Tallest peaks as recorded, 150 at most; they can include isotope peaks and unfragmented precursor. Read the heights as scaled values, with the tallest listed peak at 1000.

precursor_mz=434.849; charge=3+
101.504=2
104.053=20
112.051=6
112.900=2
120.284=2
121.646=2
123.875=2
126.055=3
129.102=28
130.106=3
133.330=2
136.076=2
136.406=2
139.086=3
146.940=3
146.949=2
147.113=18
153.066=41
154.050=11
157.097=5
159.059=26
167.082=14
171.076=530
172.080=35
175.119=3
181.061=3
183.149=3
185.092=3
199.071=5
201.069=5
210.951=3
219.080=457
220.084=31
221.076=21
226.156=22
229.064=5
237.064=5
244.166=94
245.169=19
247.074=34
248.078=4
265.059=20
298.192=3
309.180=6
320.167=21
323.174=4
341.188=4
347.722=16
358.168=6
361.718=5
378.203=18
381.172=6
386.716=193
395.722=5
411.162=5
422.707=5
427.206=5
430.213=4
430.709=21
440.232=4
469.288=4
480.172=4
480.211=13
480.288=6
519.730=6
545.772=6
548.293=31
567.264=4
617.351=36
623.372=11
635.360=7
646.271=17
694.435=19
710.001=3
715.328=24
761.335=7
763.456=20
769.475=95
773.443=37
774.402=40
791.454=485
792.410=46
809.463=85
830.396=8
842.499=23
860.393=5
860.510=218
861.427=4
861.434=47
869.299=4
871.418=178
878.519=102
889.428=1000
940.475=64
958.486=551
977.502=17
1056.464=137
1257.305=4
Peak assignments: 147.11 y1 +K, 244.17 y2 +P, 411.16 y3 +S(+79.97), 567.26 y4 +R, 792.41 y6 +PK, 480.21 y7++ +S(+79.97), 1056.46 y8 +P, 247.07 b2 +DM, 129.10 y1-H2O, 226.16 y2-H2O, 157.10 y3-H3PO4++, 469.29 y4-H3PO4, 694.44 y6-H3PO4, 774.40 y6-H2O, 347.72 y6-H3PO4++, 861.43 y7-H3PO4, 958.49 y8-H3PO4, 519.73 y8-H2O++, 229.06 b2-H2O, 219.08 a2, 104.05 imm M, 130.11 y1-H2O isotope, 220.08 a2 isotope, 245.17 y2 isotope, 248.08 b2 isotope
Peptide: DMPS(+79.97)PKRS(+79.97)PK - confident, 99%
PTMs: phosphorylation on S4 and phosphorylation on S8
Chemical formula: C48H85N15O21P2S
Theoretical neutral mass: 1301.5240 Da
Bond coverage: 7 of 9
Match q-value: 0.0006

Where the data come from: Organism of origin: Exaiptasia diaphana. The sample: material: whole anemones; extract: TiO2 phosphopeptide enrichment after high pH fractionation. Enzymatic digestion was performed using trypsin. The peak lists were processed by MaxQuant, which moves fragments of known charge to their 1+ m/z.